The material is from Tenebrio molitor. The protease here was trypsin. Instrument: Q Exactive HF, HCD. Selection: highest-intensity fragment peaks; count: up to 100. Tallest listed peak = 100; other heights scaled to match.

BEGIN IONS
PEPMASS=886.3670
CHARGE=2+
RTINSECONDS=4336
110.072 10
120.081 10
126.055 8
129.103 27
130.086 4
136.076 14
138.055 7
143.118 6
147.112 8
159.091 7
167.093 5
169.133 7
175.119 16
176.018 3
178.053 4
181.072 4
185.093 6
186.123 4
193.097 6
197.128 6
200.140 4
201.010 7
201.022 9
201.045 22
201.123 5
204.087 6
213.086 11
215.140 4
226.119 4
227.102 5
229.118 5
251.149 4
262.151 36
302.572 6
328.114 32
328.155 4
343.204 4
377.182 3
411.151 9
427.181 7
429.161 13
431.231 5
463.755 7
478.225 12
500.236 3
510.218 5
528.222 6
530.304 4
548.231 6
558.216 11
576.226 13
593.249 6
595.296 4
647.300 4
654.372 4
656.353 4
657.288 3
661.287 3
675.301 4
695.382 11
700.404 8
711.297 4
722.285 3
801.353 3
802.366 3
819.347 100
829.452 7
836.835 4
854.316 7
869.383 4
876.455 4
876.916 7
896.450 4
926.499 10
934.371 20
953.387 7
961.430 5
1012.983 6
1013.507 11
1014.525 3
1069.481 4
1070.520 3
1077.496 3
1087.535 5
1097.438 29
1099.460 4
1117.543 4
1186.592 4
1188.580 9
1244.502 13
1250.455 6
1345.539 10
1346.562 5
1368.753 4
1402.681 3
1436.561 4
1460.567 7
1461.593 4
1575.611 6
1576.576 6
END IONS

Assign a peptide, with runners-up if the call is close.
VPDDTFYDPEDTDSR
Probability: 99%

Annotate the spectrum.
| m/z | ion |
|---|---|
| 175.119 | y1 |
| 262.151 | y2 |
| 377.182 | y3 |
| 478.225 | y4 |
| 593.249 | y5 |
| 722.285 | y6 |
| 819.347 | y7 |
| 934.371 | y8 |
| 1097.438 | y9 |
| 1244.502 | y10 |
| 1345.539 | y11 |
| 1460.567 | y12 |
| 1575.611 | y13 |
| 836.835 | y14++ |
| 197.128 | b2 |
| 427.181 | b4 |
| 528.222 | b5 |
| 675.301 | b6 |
| 953.387 | b8 |
| 576.226 | y5-NH3 |
| 801.353 | y7-H2O |
| 510.218 | b5-H2O |
| 657.288 | b6-H2O |
| 169.133 | a2 |
| 500.236 | a5 |
| 647.300 | a6 |
| 185.093 | internal PD-CO |
| 213.086 | internal PD |
| 227.102 | internal PE |
| 328.114 | internal PDD |
| 429.161 | internal PDDT |
| 120.081 | imm. F |
| 136.076 | imm. Y |

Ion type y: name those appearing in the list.
y1, y2, y3, y4, y5, y6, y7, y8, y9, y10, y11, y12, y13 and y14.

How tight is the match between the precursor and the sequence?
The computed m/z is 886.3683; the error is therefore -1.5 ppm.

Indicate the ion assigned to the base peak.
Peak at m/z 819.347, assigned y7: the last 7 residues (PEDTDSR), charge 1+.

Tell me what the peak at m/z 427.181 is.
m/z 427.181 is due to b4, that is, the first 4 residues (VPDD), charge 1+.